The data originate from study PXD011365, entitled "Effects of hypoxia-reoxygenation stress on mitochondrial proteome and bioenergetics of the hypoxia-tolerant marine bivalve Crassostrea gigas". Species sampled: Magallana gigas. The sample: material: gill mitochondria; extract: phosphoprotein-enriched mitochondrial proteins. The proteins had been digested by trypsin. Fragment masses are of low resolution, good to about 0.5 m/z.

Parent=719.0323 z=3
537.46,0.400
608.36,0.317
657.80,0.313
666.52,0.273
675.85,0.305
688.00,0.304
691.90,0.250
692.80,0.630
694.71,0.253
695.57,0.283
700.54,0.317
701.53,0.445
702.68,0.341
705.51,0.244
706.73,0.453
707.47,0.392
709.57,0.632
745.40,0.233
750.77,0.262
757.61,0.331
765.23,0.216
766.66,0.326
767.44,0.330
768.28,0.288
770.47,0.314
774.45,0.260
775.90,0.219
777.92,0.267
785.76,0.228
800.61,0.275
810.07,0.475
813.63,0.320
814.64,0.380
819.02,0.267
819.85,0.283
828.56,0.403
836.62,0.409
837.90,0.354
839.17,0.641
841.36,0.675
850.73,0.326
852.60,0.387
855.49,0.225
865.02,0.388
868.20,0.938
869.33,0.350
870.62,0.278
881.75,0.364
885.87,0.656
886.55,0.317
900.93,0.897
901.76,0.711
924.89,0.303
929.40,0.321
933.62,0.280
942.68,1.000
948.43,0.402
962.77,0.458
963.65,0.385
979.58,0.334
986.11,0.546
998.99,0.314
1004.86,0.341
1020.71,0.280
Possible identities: {"SAIIVDDFDSIEELANYLK": "highly likely, 90%"}
Molecular formula: C97H151N21O34
Precursor error: +0.9 ppm
Explained intensity: 20%
Backbone bonds with an ion: 8 of 18
Order not shown by the fragments: S1-A2, D6-I11, E12-L14, N16-Y17, L18-K19
Peak annotations: 537.46 [y4], 608.36 [y5], 774.45 [b14 2+], 810.07 [b15 2+], 836.62 [y14 2+], 885.87 [y15 2+], 933.62 [y16-H2O 2+], 942.68 [y16 2+], 948.43 [b17 2+], 979.58 [y8], 998.99 [y17 2+]